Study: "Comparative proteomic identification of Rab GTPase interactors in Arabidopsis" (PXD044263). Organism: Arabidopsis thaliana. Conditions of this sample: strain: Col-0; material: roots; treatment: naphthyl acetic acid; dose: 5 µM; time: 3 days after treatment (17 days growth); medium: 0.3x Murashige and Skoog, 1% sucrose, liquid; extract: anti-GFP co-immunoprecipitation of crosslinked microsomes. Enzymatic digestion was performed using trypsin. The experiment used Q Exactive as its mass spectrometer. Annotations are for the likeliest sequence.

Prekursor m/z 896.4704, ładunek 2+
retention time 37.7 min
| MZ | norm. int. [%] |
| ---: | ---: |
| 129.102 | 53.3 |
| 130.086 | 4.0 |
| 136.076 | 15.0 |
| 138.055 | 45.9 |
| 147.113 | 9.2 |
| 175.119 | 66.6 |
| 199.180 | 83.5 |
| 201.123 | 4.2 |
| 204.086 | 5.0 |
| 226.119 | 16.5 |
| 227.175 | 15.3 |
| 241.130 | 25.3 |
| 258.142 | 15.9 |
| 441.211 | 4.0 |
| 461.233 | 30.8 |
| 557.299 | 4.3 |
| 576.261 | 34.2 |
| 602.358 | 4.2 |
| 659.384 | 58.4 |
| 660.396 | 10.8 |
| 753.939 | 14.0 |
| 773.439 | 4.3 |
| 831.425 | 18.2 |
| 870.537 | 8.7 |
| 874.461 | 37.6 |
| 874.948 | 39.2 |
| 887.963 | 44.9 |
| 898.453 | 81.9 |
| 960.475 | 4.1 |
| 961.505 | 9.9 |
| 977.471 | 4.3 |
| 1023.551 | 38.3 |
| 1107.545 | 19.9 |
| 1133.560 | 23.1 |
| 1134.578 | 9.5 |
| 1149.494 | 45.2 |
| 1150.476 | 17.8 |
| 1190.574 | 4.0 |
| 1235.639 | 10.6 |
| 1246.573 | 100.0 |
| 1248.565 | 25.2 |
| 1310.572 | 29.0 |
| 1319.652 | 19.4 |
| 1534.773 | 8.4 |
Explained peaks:
y1	175.119
y5	602.358
y7	831.425
y8	960.475
y9	1107.545
y10	1235.639
y13	1534.773
b5	557.299
b8	961.505
b10	1190.574
b2-NH3	241.130
b4-NH3	441.211
precursor-NH3²⁺	887.963
Likeliest peptide: TRAEVKFEGD[+57.0215]TLVNR
Estimated confidence: possible
Precursor neutral mass: 1790.926 Da